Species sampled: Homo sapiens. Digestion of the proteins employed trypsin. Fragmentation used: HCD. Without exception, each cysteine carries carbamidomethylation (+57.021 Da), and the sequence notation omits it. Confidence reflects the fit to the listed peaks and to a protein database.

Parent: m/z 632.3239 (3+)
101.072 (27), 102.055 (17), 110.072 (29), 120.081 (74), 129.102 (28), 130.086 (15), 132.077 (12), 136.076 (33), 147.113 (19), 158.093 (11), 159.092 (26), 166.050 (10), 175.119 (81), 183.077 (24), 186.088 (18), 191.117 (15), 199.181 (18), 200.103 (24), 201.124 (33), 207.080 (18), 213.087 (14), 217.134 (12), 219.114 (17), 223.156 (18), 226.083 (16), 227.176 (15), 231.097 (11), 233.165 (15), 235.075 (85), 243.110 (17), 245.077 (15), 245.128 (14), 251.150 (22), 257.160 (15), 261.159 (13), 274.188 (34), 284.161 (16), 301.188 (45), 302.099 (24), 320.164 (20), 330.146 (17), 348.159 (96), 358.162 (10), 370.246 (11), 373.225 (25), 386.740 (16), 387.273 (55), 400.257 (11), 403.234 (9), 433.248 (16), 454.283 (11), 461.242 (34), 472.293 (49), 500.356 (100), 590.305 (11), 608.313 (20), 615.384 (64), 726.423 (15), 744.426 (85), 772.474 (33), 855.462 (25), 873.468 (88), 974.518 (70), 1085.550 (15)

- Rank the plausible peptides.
  1) M(ox)SLIFANQTEEDILVR: 99%

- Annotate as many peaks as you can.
  y1 = 175.119; y2 = 274.188; y3 = 387.273; y4 = 500.356; y5 = 615.384; y6 = 744.426; y7 = 873.468; y8 = 974.518; b2 = 235.075; b3 = 348.159; b4 = 461.242; b5 = 608.313; y1-17 = 158.093; y2-17 = 257.160; y3-17 = 370.246; y7-18 = 855.462; y9-17 = 1085.550; b3-64 = 284.161; b3-18 = 330.146; b5-18 = 590.305; a2 = 207.080; a3 = 320.164; a4 = 433.248; int. AN = 186.088; int. FA-28 = 191.117; int. LI-28 = 199.181; int. SL = 201.124; int. TE-18 = 213.087; int. FA = 219.114; int. LI = 227.176; int. TE = 231.097; int. IF-28 = 233.165; int. NQ = 243.110; int. ED = 245.077; int. IF = 261.159; int. EDI = 358.162; imm Q = 101.072; imm E = 102.055; imm F = 120.081

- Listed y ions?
  y1, y2, y3, y4, y5, y6, y7 and y8.

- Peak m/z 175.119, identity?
  mz=175.119; ion=y1; description=the last residue (R), charge 1+